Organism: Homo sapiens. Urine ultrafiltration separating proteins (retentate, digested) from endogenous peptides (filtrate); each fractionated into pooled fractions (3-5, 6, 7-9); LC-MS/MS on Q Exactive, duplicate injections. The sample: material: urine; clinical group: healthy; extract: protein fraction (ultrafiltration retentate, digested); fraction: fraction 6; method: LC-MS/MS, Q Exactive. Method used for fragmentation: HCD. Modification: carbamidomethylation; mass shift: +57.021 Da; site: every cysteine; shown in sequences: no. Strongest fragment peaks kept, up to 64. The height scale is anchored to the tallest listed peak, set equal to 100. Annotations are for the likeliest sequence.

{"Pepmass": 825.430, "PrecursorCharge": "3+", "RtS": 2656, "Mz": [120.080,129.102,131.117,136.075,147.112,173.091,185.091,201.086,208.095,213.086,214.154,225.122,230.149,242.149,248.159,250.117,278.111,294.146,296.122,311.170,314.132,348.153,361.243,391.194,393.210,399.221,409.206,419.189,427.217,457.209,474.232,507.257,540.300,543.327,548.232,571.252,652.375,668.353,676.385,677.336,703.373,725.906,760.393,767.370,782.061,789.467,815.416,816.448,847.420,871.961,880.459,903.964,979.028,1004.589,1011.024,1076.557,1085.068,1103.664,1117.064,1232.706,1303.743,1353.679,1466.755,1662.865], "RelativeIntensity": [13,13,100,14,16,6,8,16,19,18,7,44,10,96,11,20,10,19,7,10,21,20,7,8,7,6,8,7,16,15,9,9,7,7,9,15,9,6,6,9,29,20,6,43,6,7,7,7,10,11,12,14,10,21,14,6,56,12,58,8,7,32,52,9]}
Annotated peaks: 147.112: y1 +K | 294.146: y2 +M(ox) | 457.209: y3 +Y | 571.252: y4 +N | 767.370: y6 +PV | 880.459: y7 +I | 847.420: y13^2+ | 903.964: y14^2+ +I | 1011.024: y16^2+ +TI | 1117.064: y18^2+ +PD | 242.149: b2 +IQ | 668.353: b6 | 129.102: y1-H2O | 230.149: y2-CH4SO | 393.210: y3-CH4SO | 507.257: y4-CH4SO | 703.373: y6-CH4SO | 815.416: y13-CH4SO^2+ | 871.961: y14-CH4SO^2+ | 979.028: y16-CH4SO^2+ | 1085.068: y18-CH4SO^2+ | 225.122: b2-NH3 | 214.154: a2 | 296.122: internal PDT-H2O | 311.170: internal PVN | 314.132: internal PDT | 427.217: internal PDTI | 474.232: internal PVNY | 540.300: internal PDTII | 136.075: imm. Y
Best match: IQPDTIIQVWREDIPVNYM(ox)K
Estimated confidence: 99%
Modified residues: oxidation on M19 | Intensity explained: 54% | Protein match: Beta-hexosaminidase subunit alpha (HEXA, P06865) | Species: Homo sapiens | Neutral mass: 2473.268 Da | Order taken from the database: I1-Q2, P3-D4, T5-I6, Q8-D13, P15-V16